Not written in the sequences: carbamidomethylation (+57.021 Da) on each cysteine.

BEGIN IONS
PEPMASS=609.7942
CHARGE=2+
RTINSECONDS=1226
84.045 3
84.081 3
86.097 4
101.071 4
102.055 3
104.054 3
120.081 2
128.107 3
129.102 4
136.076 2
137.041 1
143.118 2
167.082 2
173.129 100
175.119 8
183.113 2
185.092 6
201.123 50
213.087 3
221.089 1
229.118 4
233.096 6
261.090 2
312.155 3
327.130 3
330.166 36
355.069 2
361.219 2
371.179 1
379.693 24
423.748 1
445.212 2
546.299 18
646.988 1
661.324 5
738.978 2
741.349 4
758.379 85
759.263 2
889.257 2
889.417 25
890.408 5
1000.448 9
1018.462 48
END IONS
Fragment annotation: 173.129: a2, 758.379: y7, 201.123: b2, 1018.462: y9, 330.166: b3, 889.417: y8, 379.693: y7++, 546.299: y5, 1000.448: y9-H2O, 175.119: y1, 233.096: EM-CO internal, 185.092: PD-CO internal, 661.324: y6, 741.349: y7-NH3, 229.118: VE internal, 102.055: imm(E), 213.087: PD internal, 327.130: PDN internal, 104.054: imm(M), 84.045: imm(E-H2O), 312.155: b3-H2O, 445.212: y8++, 361.219: y3, 183.113: b2-H2O, 261.090: EM internal, 371.179: y7-NH3++
Candidate: TVEMPDNASVR, 0.99
Modifications: none; Molecular formula: C49H83N15O19S; Precursor mass error: +2.3 ppm; Explained intensity: 91%; Cleavages seen: 7 of 10; Source protein: Large ribosomal subunit protein uL30 (rpmD, B0MGV5); Protein positions: 37-47; Protein's organism: Anaerostipes caccae; Observed mass: 1217.574 Da

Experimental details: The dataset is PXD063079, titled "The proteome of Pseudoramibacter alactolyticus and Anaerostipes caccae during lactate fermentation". Species in the dataset: Anaerostipes caccae and Pseudoramibacter alactolyticus. Proteins were cut into peptides with trypsin. MS instrument: Q Exactive | fragmentation: HCD.